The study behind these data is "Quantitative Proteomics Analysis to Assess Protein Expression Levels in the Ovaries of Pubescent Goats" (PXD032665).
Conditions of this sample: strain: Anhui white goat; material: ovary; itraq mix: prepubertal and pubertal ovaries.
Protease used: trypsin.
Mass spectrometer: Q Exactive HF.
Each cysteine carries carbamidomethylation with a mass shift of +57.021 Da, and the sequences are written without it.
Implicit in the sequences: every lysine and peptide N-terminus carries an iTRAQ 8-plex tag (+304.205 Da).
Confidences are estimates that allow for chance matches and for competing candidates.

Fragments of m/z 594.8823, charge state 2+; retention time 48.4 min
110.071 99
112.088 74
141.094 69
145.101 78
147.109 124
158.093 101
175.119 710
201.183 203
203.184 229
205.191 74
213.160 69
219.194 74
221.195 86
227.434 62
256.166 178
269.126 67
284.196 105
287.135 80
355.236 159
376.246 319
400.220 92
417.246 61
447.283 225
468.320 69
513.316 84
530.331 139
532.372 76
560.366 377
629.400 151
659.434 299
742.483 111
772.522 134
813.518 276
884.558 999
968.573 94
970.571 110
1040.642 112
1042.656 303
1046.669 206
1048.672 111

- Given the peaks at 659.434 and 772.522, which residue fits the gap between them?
  The gap amounts to 113.088; the matching residue is leucine or isoleucine (L/I) at residue mass 113.084.

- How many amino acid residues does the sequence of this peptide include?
  8 residues long.

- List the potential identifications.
  AALVLLER
Assignment confidence: 99%
Runners-up: none in contention

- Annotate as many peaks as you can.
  {"112.088": "R-NH3 immonium", "158.093": "y1-NH3", "175.119": "y1", "213.160": "internal LV", "284.196": "internal ALV", "287.135": "y2-NH3", "376.246": "b1", "400.220": "y3-NH3", "417.246": "y3", "447.283": "b2", "530.331": "y4", "532.372": "a3", "560.366": "b3", "629.400": "y5", "659.434": "b4", "742.483": "y6", "772.522": "b5", "813.518": "y7"}

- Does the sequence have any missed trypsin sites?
  None were missed.

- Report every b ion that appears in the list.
  b1, b2, b3, b4 and b5.

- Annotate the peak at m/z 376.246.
  That peak, m/z 376.246, is b1: the first residue (A), charge 1+.